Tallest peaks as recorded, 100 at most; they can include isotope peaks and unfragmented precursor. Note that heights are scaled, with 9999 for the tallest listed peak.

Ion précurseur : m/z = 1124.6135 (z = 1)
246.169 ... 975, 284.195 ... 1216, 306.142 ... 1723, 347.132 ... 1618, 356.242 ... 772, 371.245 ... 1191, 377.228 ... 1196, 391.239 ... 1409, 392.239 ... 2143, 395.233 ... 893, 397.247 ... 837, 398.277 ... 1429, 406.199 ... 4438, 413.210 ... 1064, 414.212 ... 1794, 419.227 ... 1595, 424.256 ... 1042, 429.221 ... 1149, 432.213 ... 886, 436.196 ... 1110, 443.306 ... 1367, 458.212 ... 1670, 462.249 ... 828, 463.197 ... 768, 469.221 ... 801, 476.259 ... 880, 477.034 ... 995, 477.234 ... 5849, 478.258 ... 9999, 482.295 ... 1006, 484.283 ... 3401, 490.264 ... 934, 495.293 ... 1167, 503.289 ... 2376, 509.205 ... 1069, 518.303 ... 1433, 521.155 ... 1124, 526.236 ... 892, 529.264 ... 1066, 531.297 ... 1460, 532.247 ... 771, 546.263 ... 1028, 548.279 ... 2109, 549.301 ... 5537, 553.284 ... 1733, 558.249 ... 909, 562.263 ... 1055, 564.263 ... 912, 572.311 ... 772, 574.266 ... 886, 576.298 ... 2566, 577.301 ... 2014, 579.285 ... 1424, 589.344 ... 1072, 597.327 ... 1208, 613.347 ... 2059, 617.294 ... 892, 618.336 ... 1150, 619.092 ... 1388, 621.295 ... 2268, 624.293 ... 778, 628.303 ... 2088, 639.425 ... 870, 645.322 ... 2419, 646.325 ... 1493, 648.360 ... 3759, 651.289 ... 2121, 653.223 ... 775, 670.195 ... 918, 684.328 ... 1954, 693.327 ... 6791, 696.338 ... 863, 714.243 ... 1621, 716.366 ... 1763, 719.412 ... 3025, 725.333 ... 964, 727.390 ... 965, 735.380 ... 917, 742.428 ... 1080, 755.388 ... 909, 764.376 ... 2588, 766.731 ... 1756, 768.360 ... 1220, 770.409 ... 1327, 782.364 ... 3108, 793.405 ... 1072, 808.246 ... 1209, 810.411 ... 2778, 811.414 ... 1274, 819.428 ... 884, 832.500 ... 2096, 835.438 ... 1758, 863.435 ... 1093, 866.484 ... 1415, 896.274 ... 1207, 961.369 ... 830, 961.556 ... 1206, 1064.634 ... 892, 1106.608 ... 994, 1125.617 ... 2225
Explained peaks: {"284.20": "int LAV", "306.14": "int ASF", "391.24": "y3", "406.20": "b3", "477.23": "b4", "478.26": "y4", "531.30": "y5-H2O", "549.30": "y5", "576.30": "b5", "577.30": "b5 13C", "648.36": "y6", "716.37": "b7-H2O", "719.41": "y7", "832.50": "y8", "863.44": "b8-H2O", "961.56": "y9", "1106.61": "prec-H2O"}
Ranked matches:
- YELAVASFPK (secure)
Formula: C54H81N11O15 | Precursor mass error: +13.2 ppm | Matched intensity: 30% | Cleavages seen: 7 of 9 | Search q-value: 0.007 | Protein match: Cytochrome c oxidase subunit 7A2, mitochondrial (COX7A2, P14406) | Taxon: Homo sapiens | Neutral mass: 1123.606 Da | Residues the ladder does not order: F8-K10

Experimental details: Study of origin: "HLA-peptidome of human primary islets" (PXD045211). Taxonomy: Homo sapiens. Experimental condition: material: pancreatic islets; clinical group: non-diabetic donor; treatment: none (untreated); extract: HLA class I-bound peptides (W6/32 immunoprecipitation). Measurement was carried out with no protease digestion. Instrument = timsTOF SCP.